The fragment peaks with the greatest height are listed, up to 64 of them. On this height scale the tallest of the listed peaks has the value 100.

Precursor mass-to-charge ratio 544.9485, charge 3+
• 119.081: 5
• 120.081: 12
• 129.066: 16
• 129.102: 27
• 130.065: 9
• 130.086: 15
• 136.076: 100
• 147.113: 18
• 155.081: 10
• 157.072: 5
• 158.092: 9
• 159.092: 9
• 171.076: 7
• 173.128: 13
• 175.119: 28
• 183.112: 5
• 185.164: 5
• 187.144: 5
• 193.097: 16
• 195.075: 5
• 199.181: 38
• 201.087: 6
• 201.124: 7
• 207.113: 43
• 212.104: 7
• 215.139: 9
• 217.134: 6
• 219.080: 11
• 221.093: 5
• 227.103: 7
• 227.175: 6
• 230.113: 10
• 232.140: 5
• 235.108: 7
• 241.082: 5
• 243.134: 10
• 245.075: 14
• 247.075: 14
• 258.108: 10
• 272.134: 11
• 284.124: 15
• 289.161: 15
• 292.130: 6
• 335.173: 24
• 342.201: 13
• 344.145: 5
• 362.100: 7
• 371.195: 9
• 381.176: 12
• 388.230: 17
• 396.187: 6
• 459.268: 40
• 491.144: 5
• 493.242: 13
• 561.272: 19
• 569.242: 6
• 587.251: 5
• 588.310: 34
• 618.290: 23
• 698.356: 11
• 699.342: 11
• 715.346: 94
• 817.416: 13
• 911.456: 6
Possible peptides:
1. AYGAELVLTPGPEGMK, probability 90%
Monoisotopic mass: 1631.8229 Da
Intensity explained: 48%
Backbone bonds with an ion: 7 of 15
Source protein: Cysteine synthase (cysK, A0A0B6AH14)
Protein positions: 109-124
Protein's organism: Priestia megaterium
Residues whose order the peaks leave open: A1-Y2, A4-T9, P12-E13, G14-M15
Annotation:
immonium Y 136.076
y7 715.346
a2 207.113
y1-H2O 129.102
y3 335.173
y6 618.290
y5 561.272
y1 147.113
GPE internal 284.124
y1-NH3 130.086
ELV internal 342.201
PGPE internal 381.176
y5-H2O++ 272.134
GAE internal 258.108
GAEL internal 371.195
b2 235.108
PGPEGM internal 569.242
b3 292.130
y9-H2O 911.456

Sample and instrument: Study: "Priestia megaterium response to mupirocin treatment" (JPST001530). Source species: Priestia megaterium NBRC 15308 = ATCC 14581. Sample details: strain: NBRC 15308 (ATCC 14581). For digestion, trypsin was used. MS used: Q Exactive.